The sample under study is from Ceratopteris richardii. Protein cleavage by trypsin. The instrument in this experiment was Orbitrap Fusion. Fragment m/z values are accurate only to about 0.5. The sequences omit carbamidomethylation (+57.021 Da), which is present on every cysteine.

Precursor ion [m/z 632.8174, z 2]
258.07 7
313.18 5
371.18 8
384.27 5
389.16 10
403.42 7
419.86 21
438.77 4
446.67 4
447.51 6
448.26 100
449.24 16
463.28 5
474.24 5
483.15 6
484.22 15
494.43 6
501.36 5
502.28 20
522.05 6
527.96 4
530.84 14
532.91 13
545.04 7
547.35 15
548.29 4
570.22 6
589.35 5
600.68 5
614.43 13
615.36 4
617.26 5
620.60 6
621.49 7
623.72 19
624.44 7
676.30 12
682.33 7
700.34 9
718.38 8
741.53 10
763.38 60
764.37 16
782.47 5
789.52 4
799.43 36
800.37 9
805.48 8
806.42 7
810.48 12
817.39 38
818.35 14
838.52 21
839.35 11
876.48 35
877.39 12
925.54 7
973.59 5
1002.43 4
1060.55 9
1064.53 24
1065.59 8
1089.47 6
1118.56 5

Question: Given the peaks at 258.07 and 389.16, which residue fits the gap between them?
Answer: A gap of 131.09 fits methionine (M), residue mass 131.04.

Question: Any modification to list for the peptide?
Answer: Yes. Modification entry: oxidation on M11.

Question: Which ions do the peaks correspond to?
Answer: 448.26 (y4) | 547.35 (y5) | 676.30 (y6) | 763.38 (y7) | 876.48 (y8) | 438.77 (y8++) | 1064.53 (y10) | 532.91 (y10++) | 258.07 (b3) | 389.16 (b4) | 502.28 (b5) | 589.35 (b6) | 718.38 (b7) | 817.39 (b8) | 1118.56 (b11) | 371.18 (b4-H2O) | 484.22 (b5-H2O) | 700.34 (b7-H2O) | 799.43 (b8-H2O) | 474.24 (a5) | 623.72 (precursor-H2O++) | 449.24 (y4 iso1) | 548.29 (y5 iso1) | 764.37 (y7 iso1) | 800.37 (b8-H2O iso1) | 818.35 (b8 iso1) | 877.39 (y8 iso1) | 1065.59 (y10 iso1)

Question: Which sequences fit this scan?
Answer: SIGMISEVPGM(+15.99)K - 0.98